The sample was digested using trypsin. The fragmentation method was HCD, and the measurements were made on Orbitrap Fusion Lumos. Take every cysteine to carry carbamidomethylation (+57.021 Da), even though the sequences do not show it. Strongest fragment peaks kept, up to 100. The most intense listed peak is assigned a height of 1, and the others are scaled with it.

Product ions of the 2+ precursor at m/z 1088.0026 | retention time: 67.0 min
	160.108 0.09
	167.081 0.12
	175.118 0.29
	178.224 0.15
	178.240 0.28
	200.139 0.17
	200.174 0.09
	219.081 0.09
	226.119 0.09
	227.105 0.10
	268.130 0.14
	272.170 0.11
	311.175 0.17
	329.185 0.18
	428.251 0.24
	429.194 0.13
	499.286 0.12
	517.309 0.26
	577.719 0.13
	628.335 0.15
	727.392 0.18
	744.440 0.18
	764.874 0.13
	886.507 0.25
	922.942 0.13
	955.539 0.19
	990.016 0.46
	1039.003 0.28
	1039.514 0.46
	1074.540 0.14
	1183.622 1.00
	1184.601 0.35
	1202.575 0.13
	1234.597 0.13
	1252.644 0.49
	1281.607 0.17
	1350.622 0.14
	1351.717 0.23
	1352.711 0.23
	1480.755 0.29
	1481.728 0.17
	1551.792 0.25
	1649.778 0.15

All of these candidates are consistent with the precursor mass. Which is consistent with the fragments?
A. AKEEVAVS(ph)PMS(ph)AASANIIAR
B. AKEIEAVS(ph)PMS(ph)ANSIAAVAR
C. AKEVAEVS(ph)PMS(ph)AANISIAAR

C; AKEVAEVS(ph)PMS(ph)AANISIAAR. b and y ions with a match: 8 for A, 3 for B and 11 for C.

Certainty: high, 99%
Fragment annotation:
y_1+ 175.118
b_2+ 200.139
b_3-H2O+ 311.175
b_3+ 329.185
b_4+ 428.251
int(EVAE) 429.194
b_5+ 499.286
y_5+ 517.309
b_6+ 628.335
b_7+ 727.392
y_7+ 744.440
y_9+ 886.507
y_10-H3PO4+ 955.539
prec-H3PO4++ 1039.003
y_12-H3PO4+ 1183.622
y_12+ 1281.607
y_13-H3PO4+ 1350.622
y_16-H3PO4+ 1649.778